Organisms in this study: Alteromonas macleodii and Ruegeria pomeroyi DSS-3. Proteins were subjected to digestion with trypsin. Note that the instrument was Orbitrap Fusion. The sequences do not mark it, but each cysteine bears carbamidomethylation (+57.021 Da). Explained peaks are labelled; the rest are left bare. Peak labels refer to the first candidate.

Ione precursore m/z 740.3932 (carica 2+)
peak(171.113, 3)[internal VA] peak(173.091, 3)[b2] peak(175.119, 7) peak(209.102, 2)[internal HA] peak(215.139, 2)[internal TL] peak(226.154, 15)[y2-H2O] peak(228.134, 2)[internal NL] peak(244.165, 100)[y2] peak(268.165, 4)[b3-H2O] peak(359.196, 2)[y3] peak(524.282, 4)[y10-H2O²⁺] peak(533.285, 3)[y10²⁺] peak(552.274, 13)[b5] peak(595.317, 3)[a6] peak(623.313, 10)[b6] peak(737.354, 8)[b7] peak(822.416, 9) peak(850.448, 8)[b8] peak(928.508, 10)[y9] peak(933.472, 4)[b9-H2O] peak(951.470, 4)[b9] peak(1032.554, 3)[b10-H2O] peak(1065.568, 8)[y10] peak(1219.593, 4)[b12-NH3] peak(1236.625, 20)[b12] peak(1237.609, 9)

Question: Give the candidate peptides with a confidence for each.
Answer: {"ATLEHANLTVADPK": "99%"}

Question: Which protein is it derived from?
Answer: Glyoxalase family protein (SPO0313, Q5LXA3, Ruegeria pomeroyi), residues 3 to 16.